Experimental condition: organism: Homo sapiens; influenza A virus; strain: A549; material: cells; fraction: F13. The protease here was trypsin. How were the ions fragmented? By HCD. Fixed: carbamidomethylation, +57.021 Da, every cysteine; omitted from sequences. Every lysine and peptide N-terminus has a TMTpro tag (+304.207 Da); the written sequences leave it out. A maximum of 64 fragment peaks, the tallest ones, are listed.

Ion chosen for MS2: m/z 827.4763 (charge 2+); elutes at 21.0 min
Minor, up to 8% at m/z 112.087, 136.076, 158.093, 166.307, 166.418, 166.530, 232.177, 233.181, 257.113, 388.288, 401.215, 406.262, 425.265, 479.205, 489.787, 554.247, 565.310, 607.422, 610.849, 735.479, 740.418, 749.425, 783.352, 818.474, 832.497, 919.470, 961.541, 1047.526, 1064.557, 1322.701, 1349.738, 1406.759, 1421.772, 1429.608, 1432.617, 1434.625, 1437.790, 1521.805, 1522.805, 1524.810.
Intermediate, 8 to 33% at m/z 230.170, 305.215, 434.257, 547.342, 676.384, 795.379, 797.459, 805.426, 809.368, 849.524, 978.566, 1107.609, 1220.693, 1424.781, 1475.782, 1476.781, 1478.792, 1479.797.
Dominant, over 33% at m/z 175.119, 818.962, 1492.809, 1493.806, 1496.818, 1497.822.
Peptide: EIEENQKR
Confidence: 0.99
Modified residues: only the fixed ones
Calculated mass: 1652.9343 Da
Mass error: +2.3 ppm
Backbone bonds with an ion: 7 of 7
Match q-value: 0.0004
Protein's organism: Homo sapiens
Peak annotations: 112.09 is R-NH3 immonium, 158.09 is y1-NH3, 175.12 is y1, 305.22 is tag ion, 406.26 is a1, 425.27 is y4 2+, 434.26 is b1, 489.79 is y5 2+, 547.34 is b2, 607.42 is y2, 610.85 is y7 2+, 676.38 is b3, 735.48 is y3, 740.42 is b7 2+, 805.43 is b4, 818.47 is p-H2O 2+, 818.96 is p-NH3 2+, 832.50 is y4-NH3, 849.52 is y4, 919.47 is b5, 961.54 is y5-NH3, 978.57 is y5, 1047.53 is b6, 1107.61 is y6, 1220.69 is y7